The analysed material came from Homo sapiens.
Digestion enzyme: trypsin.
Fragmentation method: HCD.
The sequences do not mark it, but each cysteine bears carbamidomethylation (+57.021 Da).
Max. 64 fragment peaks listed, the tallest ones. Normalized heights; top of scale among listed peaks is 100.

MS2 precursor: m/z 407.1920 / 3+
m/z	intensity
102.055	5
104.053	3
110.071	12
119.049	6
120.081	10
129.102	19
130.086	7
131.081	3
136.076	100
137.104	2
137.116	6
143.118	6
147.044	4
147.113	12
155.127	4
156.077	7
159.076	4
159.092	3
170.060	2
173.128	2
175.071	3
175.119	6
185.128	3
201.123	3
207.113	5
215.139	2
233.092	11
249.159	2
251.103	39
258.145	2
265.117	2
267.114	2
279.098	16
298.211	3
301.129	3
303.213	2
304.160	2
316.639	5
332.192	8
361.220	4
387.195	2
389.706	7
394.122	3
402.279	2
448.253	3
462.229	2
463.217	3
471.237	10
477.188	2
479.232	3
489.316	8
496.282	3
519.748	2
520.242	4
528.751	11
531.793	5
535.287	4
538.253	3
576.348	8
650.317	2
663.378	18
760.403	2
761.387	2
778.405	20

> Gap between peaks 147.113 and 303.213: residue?
The gap amounts to 156.100; the matching residue is arginine (R) at residue mass 156.101.

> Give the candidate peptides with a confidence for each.
* YDYDSSSVRK, 0.99

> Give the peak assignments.
129.102	y1-H2O
130.086	y1-NH3
136.076	immonium Y
147.113	y1
175.071	int. SS
251.103	a2
279.098	b2
303.213	y2
332.192	y6(2+)
389.706	y7(2+)
394.122	int. DYD
402.279	y3
462.229	y8-H2O(2+)
471.237	y8(2+)
489.316	y4
519.748	y9-H2O(2+)
520.242	y9-NH3(2+)
528.751	y9(2+)
576.348	y5
663.378	y6
778.405	y7

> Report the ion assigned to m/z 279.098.
It is b2 at m/z 279.098: the first 2 residues (YD), charge 1+.

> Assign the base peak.
m/z 136.076 corresponds to immonium Y, i.e. the immonium ion of tyrosine.